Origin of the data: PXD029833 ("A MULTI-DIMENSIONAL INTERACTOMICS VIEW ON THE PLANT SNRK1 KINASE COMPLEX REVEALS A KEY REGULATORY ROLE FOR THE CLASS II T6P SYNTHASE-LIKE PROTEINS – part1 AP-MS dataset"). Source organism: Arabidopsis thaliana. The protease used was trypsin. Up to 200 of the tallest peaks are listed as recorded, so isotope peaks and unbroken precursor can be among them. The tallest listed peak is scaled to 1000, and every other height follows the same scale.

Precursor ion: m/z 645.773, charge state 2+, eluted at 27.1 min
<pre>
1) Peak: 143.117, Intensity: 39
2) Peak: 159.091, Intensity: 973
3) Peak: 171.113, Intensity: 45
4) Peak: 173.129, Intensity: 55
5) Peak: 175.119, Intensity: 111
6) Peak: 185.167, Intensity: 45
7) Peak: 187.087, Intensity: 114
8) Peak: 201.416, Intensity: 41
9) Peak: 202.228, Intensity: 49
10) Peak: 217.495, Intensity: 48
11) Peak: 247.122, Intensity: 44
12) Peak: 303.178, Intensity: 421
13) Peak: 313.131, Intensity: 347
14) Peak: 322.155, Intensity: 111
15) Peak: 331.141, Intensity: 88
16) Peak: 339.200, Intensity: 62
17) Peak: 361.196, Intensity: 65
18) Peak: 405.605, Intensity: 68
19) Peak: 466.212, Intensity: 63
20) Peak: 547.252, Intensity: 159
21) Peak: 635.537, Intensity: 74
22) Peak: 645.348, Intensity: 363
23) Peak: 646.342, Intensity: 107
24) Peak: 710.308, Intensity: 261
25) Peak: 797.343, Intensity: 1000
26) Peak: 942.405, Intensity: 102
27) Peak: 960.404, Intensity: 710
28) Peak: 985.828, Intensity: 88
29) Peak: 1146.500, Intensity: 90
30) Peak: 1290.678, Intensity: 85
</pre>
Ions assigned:
175.119 → y(1)
303.178 → y(2)
547.252 → y(4)
710.308 → y(5)
797.343 → y(6)
960.404 → y(7)
1146.500 → y(8)
331.141 → b(3)
942.405 → y(7)-H2O
313.131 → b(3)-H2O
159.091 → imm(W)
Candidate: GSWYSYEDQR
Assignment confidence: 99%
Modified residues: none | Chemical formula: C57H75N15O20 | Explained intensity: 73% | Bonds covered: 7 of 9 | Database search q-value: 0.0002 | Stretches of unproven order: G1-S2, E7-D8